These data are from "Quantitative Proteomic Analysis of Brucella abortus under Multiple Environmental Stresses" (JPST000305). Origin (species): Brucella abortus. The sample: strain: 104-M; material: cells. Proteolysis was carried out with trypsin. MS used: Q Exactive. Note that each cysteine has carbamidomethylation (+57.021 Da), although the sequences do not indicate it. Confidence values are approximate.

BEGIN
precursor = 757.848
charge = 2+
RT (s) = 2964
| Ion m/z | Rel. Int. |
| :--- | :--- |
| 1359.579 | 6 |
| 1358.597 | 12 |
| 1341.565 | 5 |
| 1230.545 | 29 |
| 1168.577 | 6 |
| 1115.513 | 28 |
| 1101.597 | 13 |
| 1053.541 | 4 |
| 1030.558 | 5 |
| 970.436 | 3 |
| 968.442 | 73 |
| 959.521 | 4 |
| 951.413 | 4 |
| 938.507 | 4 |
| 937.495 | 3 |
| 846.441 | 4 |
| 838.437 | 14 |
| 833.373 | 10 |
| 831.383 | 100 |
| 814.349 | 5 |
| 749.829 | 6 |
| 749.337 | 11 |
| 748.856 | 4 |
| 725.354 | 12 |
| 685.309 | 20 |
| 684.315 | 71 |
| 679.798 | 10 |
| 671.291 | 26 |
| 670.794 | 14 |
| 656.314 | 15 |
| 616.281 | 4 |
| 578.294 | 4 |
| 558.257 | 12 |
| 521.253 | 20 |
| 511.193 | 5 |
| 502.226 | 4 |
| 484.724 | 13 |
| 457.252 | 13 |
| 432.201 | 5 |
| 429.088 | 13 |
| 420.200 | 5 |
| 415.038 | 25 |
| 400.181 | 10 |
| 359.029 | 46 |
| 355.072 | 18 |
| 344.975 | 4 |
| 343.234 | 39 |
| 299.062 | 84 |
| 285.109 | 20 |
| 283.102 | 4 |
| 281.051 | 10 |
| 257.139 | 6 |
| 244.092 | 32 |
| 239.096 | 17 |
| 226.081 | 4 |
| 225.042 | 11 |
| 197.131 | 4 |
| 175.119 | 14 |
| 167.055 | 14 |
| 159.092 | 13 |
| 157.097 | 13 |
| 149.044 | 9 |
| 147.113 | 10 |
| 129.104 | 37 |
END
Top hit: GVQDFHFYTMNR
Match confidence: 99%
Formula: C68H95N19O19S
Cleavages seen: 9 of 11
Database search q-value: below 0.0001
Source protein: Methylenetetrahydrofolate reductase (metF, Q57C59)
Protein positions: 268-279
Organism: Brucella abortus
Observed mass: 1513.681 Da
Residues whose order the peaks leave open: G1-V2, M10-N11
Interpreted peaks:
- y1, 175.119
- y3, 420.200
- y4, 521.253
- y7, 968.442
- y7^2+, 484.724
- y8, 1115.513
- y8^2+, 558.257
- y9, 1230.545
- y10, 1358.597
- y10^2+, 679.798
- b2, 157.097
- b4, 400.181
- b6, 684.315
- b7, 831.383
- b11^2+, 670.794
- y7-NH3, 951.413
- y10-NH3, 1341.565
- y10-NH3^2+, 671.291
- b7-NH3, 814.349
- a2, 129.104
- a6, 656.314
- precursor-NH3^2+, 749.337
- internal QD, 244.092
- internal FHF, 432.201